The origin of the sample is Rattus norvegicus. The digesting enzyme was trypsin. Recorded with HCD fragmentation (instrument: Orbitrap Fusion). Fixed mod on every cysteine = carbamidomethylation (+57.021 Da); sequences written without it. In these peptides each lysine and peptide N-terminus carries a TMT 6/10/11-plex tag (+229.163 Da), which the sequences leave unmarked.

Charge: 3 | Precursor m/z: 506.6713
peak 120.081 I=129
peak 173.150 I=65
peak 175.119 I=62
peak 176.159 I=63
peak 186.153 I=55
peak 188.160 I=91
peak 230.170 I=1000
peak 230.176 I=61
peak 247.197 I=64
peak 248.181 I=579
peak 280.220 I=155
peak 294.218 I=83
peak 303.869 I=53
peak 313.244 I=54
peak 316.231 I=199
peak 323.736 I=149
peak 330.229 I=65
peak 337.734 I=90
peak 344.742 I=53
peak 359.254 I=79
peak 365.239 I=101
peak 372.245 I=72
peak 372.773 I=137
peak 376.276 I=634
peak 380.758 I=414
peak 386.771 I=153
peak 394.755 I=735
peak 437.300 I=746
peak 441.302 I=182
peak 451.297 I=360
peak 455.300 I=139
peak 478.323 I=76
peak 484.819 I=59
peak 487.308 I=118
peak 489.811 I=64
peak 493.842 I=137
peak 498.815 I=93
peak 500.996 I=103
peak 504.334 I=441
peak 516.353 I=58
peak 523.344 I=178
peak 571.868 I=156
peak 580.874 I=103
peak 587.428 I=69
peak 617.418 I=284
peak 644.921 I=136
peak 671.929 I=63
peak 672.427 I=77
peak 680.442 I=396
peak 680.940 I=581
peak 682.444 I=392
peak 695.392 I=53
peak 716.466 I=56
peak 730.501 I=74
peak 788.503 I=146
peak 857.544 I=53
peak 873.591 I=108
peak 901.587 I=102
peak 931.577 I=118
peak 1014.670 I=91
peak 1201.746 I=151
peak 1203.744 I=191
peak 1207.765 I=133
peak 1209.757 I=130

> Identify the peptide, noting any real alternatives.
KSNLLQK
Chance of being right: 0.99
Lower-ranked matches: none found

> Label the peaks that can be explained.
[(376.276, "y1+"), (504.334, "y2+"), (617.418, "y3+"), (730.501, "y4+"), (931.577, "y6+"), (587.428, "b1+"), (294.218, "b1++"), (337.734, "b2++"), (788.503, "b3+"), (394.755, "b3++"), (901.587, "b4+"), (451.297, "b4++"), (1014.670, "b5+"), (571.868, "b6++"), (487.308, "y2-NH3+"), (873.591, "a4+"), (500.996, "p-NH3+++"), (230.170, "whole tag")]

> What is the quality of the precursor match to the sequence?
The calculated value is m/z 506.6709, and the resulting error is +0.7 ppm.

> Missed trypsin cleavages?
1 in total, after K1.